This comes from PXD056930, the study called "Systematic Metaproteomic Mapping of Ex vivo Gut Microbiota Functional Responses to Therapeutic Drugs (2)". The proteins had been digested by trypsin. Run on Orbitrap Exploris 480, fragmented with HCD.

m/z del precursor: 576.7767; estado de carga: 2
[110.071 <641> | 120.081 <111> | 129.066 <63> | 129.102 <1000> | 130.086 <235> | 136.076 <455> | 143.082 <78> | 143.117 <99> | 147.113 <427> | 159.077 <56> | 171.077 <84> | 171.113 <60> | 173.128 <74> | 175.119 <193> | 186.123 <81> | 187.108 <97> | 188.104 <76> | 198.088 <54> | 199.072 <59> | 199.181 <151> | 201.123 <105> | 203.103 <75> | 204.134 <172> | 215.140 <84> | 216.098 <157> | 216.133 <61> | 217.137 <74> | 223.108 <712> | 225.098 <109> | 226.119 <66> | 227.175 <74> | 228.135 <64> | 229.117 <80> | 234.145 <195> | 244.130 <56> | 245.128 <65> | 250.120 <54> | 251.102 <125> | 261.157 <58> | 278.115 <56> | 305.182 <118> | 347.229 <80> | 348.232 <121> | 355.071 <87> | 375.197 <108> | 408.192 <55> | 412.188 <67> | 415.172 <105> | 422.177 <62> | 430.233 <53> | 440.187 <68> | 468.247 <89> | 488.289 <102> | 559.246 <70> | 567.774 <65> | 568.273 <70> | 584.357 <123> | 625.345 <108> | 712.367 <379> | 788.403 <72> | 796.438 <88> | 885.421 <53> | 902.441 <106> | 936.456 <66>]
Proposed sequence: SYNYHINNK
Match confidence: very high, 99%
Modifications: none
Elemental formula: C51H73N15O16
Calculated monoisotopic mass: 1151.5360 Da
Precursor mass error: +2.5 ppm
Explained intensity: 51%
Bonds covered: 7 of 8
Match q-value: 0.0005
Neutral mass: 1151.539 Da
Stretches of unproven order: S1-Y2
Labelled peaks:
[110.071 <641> <immonium H> | 120.081 <111> <unknown> | 129.066 <63> <unknown> | 129.102 <1000> <y1-H2O+> | 130.086 <235> <y1-NH3+> | 136.076 <455> <immonium Y> | 143.082 <78> <unknown> | 143.117 <99> <unknown> | 147.113 <427> <y1+> | 159.077 <56> <unknown> | 171.077 <84> <unknown> | 171.113 <60> <unknown> | 173.128 <74> <unknown> | 175.119 <193> <unknown> | 186.123 <81> <unknown> | 187.108 <97> <unknown> | 188.104 <76> <unknown> | 198.088 <54> <unknown> | 199.072 <59> <unknown> | 199.181 <151> <unknown> | 201.123 <105> <unknown> | 203.103 <75> <unknown> | 204.134 <172> <unknown> | 215.140 <84> <unknown> | 216.098 <157> <unknown> | 216.133 <61> <unknown> | 217.137 <74> <unknown> | 223.108 <712> <a2+> | 225.098 <109> <unknown> | 226.119 <66> <unknown> | 227.175 <74> <unknown> | 228.135 <64> <unknown> | 229.117 <80> <unknown> | 234.145 <195> <unknown> | 244.130 <56> <y2-NH3+> | 245.128 <65> <unknown> | 250.120 <54> <unknown> | 251.102 <125> <b2+> | 261.157 <58> <y2+> | 278.115 <56> <unknown> | 305.182 <118> <unknown> | 347.229 <80> <unknown> | 348.232 <121> <unknown> | 355.071 <87> <unknown> | 375.197 <108> <y3+> | 408.192 <55> <unknown> | 412.188 <67> <unknown> | 415.172 <105> <internal-NYH> | 422.177 <62> <unknown> | 430.233 <53> <unknown> | 440.187 <68> <unknown> | 468.247 <89> <unknown> | 488.289 <102> <y4+> | 559.246 <70> <unknown> | 567.774 <65> <p-H2O++> | 568.273 <70> <p-H2O++ 13C> | 584.357 <123> <unknown> | 625.345 <108> <y5+> | 712.367 <379> <unknown> | 788.403 <72> <y6+> | 796.438 <88> <unknown> | 885.421 <53> <y7-NH3+> | 902.441 <106> <y7+> | 936.456 <66> <unknown>]